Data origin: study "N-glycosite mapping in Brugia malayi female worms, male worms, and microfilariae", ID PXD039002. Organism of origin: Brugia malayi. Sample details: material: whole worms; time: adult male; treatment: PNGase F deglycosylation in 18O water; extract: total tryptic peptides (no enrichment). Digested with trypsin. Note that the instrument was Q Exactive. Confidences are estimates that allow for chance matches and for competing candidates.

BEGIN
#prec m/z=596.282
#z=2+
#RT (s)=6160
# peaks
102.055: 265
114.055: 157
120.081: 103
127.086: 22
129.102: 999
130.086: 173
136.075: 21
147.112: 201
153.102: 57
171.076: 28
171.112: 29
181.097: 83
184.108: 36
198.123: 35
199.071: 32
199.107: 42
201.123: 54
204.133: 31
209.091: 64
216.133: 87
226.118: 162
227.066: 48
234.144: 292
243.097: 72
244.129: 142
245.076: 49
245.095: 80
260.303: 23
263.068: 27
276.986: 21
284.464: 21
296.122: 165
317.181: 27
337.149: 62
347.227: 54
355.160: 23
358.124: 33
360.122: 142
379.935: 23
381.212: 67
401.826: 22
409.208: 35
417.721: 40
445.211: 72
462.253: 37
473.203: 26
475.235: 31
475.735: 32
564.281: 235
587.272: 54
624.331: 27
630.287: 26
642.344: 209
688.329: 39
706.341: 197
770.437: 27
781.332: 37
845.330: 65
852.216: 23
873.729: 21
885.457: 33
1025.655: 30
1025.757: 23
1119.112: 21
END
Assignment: (+42.01)-AEDKPM(+15.99)DISK
Reliability: 0.99
Next best: none found
Modifications: acetylation on the N-terminus and oxidation on M6 | Formula: C49H82N12O20S | Explained intensity: 65% | Neutral mass: 1190.549 Da | Order not shown by the fragments: P5-M6
Assigned peaks: y1-H2O 129.102 | y2 234.144 | imm. E 102.055 | p-CH4SO^2 564.281 | y6-CH4SO 642.344 | y1 147.112 | y6 706.341 | y1-NH3 130.086 | b1 114.055 | PM(+15.99)D internal 360.122 | y2-H2O 216.133 | b2 243.097 | b7 845.330 | p-H2O^2 587.272 | y3 347.227 | y7^2 417.721 | y6-H2O 688.329 | y4 462.253 | b7-CH4SO 781.332 | y7-NH3^2 409.208 | b3 358.124 | y8^2 iso1 475.735 | y8^2 475.235 | y7-CH4SO 770.437 | PM(+15.99)DI internal 473.203